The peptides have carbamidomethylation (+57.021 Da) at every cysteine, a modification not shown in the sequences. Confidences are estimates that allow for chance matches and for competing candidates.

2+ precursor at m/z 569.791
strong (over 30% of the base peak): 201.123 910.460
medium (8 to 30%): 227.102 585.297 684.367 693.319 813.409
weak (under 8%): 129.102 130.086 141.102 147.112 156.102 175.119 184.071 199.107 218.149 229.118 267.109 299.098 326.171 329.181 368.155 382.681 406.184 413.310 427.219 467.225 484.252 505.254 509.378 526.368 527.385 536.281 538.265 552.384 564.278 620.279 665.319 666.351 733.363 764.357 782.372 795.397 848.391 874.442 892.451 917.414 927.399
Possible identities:
#1 DIPEVTHEAK 99%
Molecular formula: C49H79N13O18; Calculated monoisotopic mass: 1137.5666 Da; Intensity explained: 82%; Backbone bonds with an ion: 7 of 9; Neutral mass: 1137.567 Da; Order taken from the database: D1-I2, H7-E8
Labelled peaks: 147.112 is y1, 218.149 is y2, 484.252 is y4, 585.297 is y5, 684.367 is y6, 813.409 is y7, 910.460 is y8, 229.118 is b2, 326.171 is b3, 129.102 is y1-H2O, 130.086 is y1-NH3, 329.181 is y3-H2O, 467.225 is y4-NH3, 666.351 is y6-H2O, 795.397 is y7-H2O, 892.451 is y8-H2O, 201.123 is a2, 199.107 is internal-PE-CO, 227.102 is internal-PE, 267.109 is internal-HE, 368.155 is internal-THE, 427.219 is internal-PEVT, 564.278 is internal-PEVTH, 693.319 is internal-PEVTHE

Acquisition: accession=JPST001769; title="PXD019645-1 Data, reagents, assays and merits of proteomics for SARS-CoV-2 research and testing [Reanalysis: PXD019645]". The digesting enzyme was trypsin. Spectra were acquired on Orbitrap Fusion Lumos.